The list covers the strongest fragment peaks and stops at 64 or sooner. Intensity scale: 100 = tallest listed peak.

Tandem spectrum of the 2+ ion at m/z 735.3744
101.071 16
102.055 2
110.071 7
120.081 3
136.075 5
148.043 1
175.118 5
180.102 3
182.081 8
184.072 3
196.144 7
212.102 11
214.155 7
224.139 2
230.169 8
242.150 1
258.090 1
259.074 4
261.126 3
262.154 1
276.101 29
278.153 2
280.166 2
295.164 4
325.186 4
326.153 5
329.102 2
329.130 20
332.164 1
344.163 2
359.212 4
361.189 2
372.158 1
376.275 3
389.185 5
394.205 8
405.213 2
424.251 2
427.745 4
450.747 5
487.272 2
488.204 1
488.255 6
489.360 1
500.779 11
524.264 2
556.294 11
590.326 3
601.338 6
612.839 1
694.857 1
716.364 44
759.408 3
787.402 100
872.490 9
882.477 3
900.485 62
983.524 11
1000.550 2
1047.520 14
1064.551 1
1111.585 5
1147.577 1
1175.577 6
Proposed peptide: (+229.16)-EELDAIM(+15.99)QIY
Reliability: very strong
PTMs: a TMT 6/10/11-plex tag on the N-terminus and oxidation on M7
Calculated mass: 1468.7322 Da
Mass error: +1.4 ppm
Share of listed intensity explained: 71%
Bonds covered: 9 of 9
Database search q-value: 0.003
Source protein: Fibrillar collagen NC1 domain-containing protein (NEMVEDRAFT_v1g240903, A7RV65)
Protein positions: 115-124
Neutral mass: 1468.734 Da
Termini: one end was not made by the enzyme
Residues the ladder does not order: none
Peaks accounted for: {"Q immonium": 101.071, "E immonium": 102.055, "Y immonium": 136.075, "y1": 182.081, "internal-QI-28": 214.155, "tag ion": 230.169, "internal-QI": 242.150, "internal-IM(+15.99)": 261.126, "internal-M(+15.99)Q": 276.101, "y2": 295.164, "internal-AIM(+15.99)": 332.164, "b1": 359.212, "internal-IM(+15.99)Q": 389.185, "y3-18": 405.213, "b2": 488.255, "b3": 601.338, "b4": 716.364, "a5": 759.408, "b5": 787.402, "a6": 872.490, "b6-18": 882.477, "b6": 900.485, "b7-64": 983.524, "b7": 1047.520, "b8-64": 1111.585, "a8": 1147.577, "b8": 1175.577}

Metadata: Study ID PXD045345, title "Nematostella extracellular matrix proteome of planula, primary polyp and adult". Organism: Nematostella vectensis. Conditions of this sample: material: decellularized mesoglea (extracellular matrix). Digestion protease: trypsin. The mass spectrometer used for acquisition was Q Exactive.